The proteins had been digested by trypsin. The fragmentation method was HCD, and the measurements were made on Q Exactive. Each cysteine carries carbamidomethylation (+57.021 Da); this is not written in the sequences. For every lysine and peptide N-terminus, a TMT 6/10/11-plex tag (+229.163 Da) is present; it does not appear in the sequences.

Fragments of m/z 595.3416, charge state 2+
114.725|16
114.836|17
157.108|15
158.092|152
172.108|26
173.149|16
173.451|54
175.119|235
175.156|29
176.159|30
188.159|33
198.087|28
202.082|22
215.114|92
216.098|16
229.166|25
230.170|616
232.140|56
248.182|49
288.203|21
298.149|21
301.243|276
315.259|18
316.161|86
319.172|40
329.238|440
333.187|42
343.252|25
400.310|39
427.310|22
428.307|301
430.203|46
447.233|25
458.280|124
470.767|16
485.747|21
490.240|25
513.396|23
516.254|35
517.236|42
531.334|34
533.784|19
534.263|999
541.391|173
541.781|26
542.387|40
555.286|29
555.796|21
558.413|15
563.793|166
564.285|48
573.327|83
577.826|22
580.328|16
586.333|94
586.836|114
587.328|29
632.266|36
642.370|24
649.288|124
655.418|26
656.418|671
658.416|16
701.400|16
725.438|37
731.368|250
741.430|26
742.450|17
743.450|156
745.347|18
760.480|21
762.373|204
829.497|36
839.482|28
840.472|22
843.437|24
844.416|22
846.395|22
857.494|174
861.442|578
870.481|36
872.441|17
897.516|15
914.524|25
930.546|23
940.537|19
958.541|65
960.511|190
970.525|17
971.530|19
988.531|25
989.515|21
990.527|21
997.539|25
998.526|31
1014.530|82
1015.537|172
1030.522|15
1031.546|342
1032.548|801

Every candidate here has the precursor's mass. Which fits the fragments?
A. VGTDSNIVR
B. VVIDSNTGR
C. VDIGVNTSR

The answer is B.

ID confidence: very strong, 99%
Identified fragments:
- y(1)-H2O, 157.108
- y(1)-NH3, 158.092
- y(1), 175.119
- int(NT-H2O), 198.087
- int(SN), 202.082
- y(2)-NH3, 215.114
- int(NT), 216.098
- cleaved tag, 230.170
- y(2), 232.140
- a(1), 301.243
- y(3)-NH3, 316.161
- b(1), 329.238
- y(3), 333.187
- a(2), 400.310
- b(2), 428.307
- y(4)-NH3, 430.203
- y(4), 447.233
- a(3), 513.396
- y(5)-H2O, 516.254
- y(5)-NH3, 517.236
- y(5), 534.263
- b(3), 541.391
- p-H2O++, 586.333
- p-H2O++ M+1, 586.836
- y(6)-NH3, 632.266
- y(6), 649.288
- b(4), 656.418
- b(5)-H2O, 725.438
- b(5), 743.450
- y(7)-NH3, 745.347
- y(7), 762.373
- a(6), 829.497
- b(6)-H2O, 839.482
- b(6)-NH3, 840.472
- y(8)-H2O, 843.437
- y(8)-NH3, 844.416
- b(6), 857.494
- y(8), 861.442
- a(7), 930.546
- b(7)-H2O, 940.537
- b(7), 958.541
- b(8)-NH3, 998.526